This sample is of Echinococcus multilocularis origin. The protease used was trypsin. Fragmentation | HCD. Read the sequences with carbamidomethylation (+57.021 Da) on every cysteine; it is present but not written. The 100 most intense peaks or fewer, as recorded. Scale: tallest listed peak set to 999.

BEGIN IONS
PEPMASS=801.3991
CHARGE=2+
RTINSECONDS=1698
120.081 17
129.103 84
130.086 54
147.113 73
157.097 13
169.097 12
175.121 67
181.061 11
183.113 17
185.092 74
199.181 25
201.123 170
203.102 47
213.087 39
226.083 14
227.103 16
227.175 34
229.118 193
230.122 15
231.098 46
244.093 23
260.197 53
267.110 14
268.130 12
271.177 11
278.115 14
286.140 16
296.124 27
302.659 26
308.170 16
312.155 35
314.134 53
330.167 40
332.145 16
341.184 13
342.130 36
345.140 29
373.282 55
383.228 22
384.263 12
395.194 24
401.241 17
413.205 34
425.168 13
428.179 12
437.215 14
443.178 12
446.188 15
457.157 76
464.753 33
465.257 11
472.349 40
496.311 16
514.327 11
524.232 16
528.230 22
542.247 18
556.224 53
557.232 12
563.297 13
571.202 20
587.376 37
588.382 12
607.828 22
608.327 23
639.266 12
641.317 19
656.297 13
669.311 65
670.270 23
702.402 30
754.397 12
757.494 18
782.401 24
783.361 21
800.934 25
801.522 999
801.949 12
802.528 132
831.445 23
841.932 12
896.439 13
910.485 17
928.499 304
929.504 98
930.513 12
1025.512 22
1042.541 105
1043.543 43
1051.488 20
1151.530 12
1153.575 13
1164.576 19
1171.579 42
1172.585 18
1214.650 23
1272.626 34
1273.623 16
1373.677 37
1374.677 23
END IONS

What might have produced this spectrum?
{"VETTENPEDDVLLK": "99%"}

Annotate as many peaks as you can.
147.113: y1+, 260.197: y2+, 373.282: y3+, 472.349: y4+, 587.376: y5+, 702.402: y6+, 831.445: y7+, 928.499: y8+, 464.753: y8++, 1042.541: y9+, 1171.579: y10+, 1272.626: y11+, 1373.677: y12+, 229.118: b2+, 330.167: b3+, 129.103: y1-H2O+, 130.086: y1-NH3+, 910.485: y8-H2O+, 1025.512: y9-NH3+, 1153.575: y10-H2O+, 312.155: b3-H2O+, 413.205: b4-H2O+, 542.247: b5-H2O+, 201.123: a2+, 185.092: int TT-H2O, 199.181: int LL-CO, 203.102: int TT, 213.087: int ET-H2O, 226.083: int EN-H2O, 227.103: int PE, 227.175: int LL, 231.098: int ET, 244.093: int EN, 314.134: int ETT-H2O, 332.145: int ETT, 342.130: int PED, 345.140: int TEN, 446.188: int TTEN, 457.157: int PEDD, 556.224: int PEDDV, 669.311: int PEDDVL, 230.122: b2+ iso1, 465.257: y8++ iso1, 557.232: int PEDDV iso1, 588.382: y5+ iso1, 929.504: y8+ iso1, 930.513: y8+ iso2, 1043.543: y9+ iso1, 1172.585: y10+ iso1, 1273.623: y11+ iso1, 1374.677: y12+ iso1

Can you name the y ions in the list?
y1, y2, y3, y4, y5, y6, y7, y8, y9, y10, y11 and y12.

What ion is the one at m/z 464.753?
m/z 464.753 represents y8++, namely the last 8 residues (PEDDVLLK), charge 2+.

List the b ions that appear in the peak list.
b2 and b3.